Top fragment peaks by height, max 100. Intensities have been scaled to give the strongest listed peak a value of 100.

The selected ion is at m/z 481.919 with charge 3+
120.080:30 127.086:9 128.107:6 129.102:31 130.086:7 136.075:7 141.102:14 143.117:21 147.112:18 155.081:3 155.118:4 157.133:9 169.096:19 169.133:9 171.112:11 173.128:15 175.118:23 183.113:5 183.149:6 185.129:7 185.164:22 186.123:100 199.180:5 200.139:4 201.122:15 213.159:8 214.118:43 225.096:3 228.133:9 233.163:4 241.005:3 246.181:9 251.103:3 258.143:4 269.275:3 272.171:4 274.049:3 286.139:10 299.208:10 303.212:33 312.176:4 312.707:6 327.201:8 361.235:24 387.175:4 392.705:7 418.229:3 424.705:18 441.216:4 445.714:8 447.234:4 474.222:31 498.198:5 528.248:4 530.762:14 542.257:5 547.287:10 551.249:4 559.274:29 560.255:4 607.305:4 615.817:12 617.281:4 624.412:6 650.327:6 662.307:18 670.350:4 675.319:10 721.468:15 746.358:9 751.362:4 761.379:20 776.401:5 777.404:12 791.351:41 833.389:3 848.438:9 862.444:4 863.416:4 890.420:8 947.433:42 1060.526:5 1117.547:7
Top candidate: NVIGLGVEDEDKR - 99%
Mods: none | Calculated mass: 1442.7365 Da | Explained intensity: 53% | Cleavages seen: 10 of 12 | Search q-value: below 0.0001 | Species: Caenorhabditis elegans | Measured neutral mass: 1442.735 Da | Residues whose order the peaks leave open: N1-V2, E10-D11
Matched peaks:
internal IG-CO 143.117
internal IG 171.112
y1 175.118
internal VI-CO 185.164
a2 186.123
internal VI 213.159
b2 214.118
internal GLG 228.133
internal GVE 286.139
a3 299.208
y2 303.212
b3 327.201
y6-H2O 2+ 387.175
y7 2+ 445.714
y8 2+ 474.222
y9 2+ 530.762
y4 547.287
y10 2+ 559.274
y11-NH3 2+ 607.305
y11 2+ 615.817
y5 662.307
y6 791.351
y7 890.420
y8 947.433
y9 1060.526
y10 1117.547

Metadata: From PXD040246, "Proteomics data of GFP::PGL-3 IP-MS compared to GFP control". Source organism: Caenorhabditis elegans. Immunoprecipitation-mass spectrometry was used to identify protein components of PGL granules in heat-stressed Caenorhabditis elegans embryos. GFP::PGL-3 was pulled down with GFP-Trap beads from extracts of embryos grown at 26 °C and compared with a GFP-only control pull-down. Sample conditions: material: embryos; treatment: heat stress (26 °C); extract: GFP-Trap immunoprecipitation. Digestion enzyme: trypsin. Instrument = Orbitrap Exploris 480; fragmentation = HCD.